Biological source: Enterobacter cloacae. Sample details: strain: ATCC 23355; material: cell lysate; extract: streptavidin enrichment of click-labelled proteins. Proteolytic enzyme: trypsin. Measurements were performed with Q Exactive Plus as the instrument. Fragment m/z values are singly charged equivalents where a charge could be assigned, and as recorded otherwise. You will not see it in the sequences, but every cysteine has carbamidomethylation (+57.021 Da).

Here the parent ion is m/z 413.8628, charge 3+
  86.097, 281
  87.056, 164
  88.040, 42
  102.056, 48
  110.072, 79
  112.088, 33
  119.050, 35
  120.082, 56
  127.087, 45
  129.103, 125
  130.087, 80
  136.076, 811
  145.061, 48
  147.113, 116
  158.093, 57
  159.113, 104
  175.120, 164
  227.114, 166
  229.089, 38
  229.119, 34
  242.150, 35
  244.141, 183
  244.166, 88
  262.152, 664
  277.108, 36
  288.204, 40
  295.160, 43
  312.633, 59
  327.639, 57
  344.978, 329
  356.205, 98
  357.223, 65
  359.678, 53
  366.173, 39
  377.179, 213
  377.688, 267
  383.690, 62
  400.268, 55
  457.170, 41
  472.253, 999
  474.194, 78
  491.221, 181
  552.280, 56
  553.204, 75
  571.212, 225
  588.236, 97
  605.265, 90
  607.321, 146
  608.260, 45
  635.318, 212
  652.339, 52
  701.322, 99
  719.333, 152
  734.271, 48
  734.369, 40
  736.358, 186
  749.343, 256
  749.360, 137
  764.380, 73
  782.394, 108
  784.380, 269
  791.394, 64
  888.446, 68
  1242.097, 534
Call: SRLDYNNDSR - 0.99
Modified residues: none; Formula: C49H78N18O20; Monoisotopic mass: 1238.5640 Da; Share of listed intensity explained: 52%; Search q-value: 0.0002; Observed mass: 1238.567 Da
Fragment assignments: imm(L/I) (86.097), imm(N) (87.056), imm(D) (88.040), imm(R-NH3) (112.088), imm(Y) (136.076), y1-NH3 (158.093), y1 (175.120), b2-NH3 (227.114), internal LD (229.119), b2 (244.141), y2 (262.152), b3 (357.223), y3 (377.179), b4 (472.253), y4-NH3 (474.194), y4 (491.221), y5-NH3 (588.236), y5 (605.265), a5 (607.321), b5 (635.318), b6 (749.360)